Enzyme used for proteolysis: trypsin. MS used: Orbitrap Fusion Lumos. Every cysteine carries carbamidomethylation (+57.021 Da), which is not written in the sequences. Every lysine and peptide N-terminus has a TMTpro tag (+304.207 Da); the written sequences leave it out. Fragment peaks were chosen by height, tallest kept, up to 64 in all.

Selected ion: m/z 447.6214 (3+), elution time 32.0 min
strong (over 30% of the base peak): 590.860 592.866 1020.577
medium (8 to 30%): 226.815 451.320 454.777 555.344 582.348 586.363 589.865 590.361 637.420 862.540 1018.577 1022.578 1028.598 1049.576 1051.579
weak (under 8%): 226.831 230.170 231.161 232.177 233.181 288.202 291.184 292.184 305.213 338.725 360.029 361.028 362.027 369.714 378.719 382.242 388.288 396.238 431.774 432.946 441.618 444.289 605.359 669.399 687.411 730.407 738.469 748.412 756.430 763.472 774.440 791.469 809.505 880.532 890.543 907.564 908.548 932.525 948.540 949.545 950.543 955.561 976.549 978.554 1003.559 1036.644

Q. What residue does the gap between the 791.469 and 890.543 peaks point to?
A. Observed difference: 99.074. Matching residue: valine (V). Residue mass: 99.068.

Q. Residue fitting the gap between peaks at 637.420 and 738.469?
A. The observed gap, 101.049, agrees with the residue mass of threonine (T), 101.048.

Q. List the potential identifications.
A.
1. RAATSVK, probability 99%

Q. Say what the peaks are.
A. 451.320: y1, 637.420: y3, 738.469: y4, 809.505: y5, 231.161: b1 2+, 791.469: b5, 396.238: b5 2+, 890.543: b6, 431.774: y6-H2O 2+, 586.363: b3-NH3, 687.411: b4-NH3, 774.440: b5-NH3, 763.472: a5, 862.540: a6, 441.618: p-H2O 3+, 305.213: cleaved tag

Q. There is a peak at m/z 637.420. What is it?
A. m/z 637.420 is assigned as y3, that is, the last 3 residues (SVK), charge 1+.

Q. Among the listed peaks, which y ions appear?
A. y1, y3, y4 and y5.

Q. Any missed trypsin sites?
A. The enzyme failed to cut after R1, giving a count of 1.

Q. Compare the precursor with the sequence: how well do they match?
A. Theoretical m/z 447.6217; mass error -0.7 ppm.